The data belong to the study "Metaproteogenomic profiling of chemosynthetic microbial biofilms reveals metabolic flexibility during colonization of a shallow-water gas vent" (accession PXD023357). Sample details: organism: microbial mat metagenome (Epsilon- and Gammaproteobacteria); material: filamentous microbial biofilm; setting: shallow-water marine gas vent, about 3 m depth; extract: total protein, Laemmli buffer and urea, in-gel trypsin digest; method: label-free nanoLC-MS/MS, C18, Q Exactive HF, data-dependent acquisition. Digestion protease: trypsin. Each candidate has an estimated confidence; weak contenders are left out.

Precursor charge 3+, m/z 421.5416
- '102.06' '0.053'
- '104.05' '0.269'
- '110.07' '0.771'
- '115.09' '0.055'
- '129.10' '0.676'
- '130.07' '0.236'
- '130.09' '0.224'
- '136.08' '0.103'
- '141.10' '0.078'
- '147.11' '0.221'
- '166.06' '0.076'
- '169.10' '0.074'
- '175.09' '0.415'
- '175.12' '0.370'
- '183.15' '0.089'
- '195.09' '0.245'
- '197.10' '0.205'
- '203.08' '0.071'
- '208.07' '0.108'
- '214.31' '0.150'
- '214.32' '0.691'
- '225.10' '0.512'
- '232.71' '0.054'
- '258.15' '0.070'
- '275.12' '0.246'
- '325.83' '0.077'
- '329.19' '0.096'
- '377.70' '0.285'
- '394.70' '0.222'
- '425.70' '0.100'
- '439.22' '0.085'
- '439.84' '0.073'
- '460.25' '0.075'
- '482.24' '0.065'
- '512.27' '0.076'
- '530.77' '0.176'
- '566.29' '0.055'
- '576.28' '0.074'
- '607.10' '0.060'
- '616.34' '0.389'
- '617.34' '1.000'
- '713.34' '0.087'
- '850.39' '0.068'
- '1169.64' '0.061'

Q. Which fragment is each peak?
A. 102.06 (immonium E) | 104.05 (immonium M) | 110.07 (immonium H) | 129.10 (y1-H2O) | 130.07 (y2-NH3++) | 130.09 (y1-NH3) | 136.08 (immonium Y) | 147.11 (y1) | 175.09 (a2) | 203.08 (b2) | 258.15 (y2-H2O) | 425.70 (y6++) | 439.22 (y3) | 482.24 (y7++) | 530.77 (y8++) | 566.29 (y9++) | 576.28 (y4) | 713.34 (y5) | 850.39 (y6)

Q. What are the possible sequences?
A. MAPLHHHYEK (confident, 99%)

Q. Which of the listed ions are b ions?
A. b2.